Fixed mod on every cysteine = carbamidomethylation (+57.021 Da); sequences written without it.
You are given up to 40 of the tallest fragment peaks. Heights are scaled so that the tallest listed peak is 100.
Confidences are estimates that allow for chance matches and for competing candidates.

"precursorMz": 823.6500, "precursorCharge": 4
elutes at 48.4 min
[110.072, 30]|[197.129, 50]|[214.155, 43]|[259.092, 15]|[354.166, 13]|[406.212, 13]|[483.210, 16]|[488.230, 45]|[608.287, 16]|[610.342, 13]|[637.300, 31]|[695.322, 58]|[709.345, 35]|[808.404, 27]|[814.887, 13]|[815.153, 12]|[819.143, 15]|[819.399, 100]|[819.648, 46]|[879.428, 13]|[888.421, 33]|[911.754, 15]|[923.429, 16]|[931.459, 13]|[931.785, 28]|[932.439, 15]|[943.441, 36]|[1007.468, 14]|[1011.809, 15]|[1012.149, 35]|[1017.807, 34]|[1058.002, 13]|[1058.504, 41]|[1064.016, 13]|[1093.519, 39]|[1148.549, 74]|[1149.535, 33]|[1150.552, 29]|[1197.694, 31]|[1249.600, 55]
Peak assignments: 406.212 -> y3, 608.287 -> y5, 695.322 -> y6, 808.404 -> y7, 923.429 -> y8, 1148.549 -> y10, 1249.600 -> y11, 943.441 -> y17 2+, 1007.468 -> y18 2+, 1058.002 -> y19 2+, 1093.519 -> y20 2+, 931.459 -> y25 3+, 354.166 -> b3-NH3, 483.210 -> b4-NH3, 488.230 -> b8-H2O 2+, 888.421 -> b16-NH3 2+, 1064.016 -> b19-NH3 2+, 214.155 -> a2, 819.143 -> precursor-H2O 4+, 819.399 -> precursor-NH3 4+, 259.092 -> int EE, 110.072 -> imm. H, 819.648 -> precursor-NH3 4+ 13C, 931.785 -> y25 3+ 13C
Candidate: QIEELENHLATQANNSHITPQDLSMAMQK
Confidence: 90%
Mods: none | Mass error: +1.5 ppm | Source protein: Nucleoporin p58/p45 (NUP58, Q9BVL2) | Precursor neutral mass: 3290.571 Da

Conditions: Biological source: Homo sapiens. Note that fragmentation was by HCD.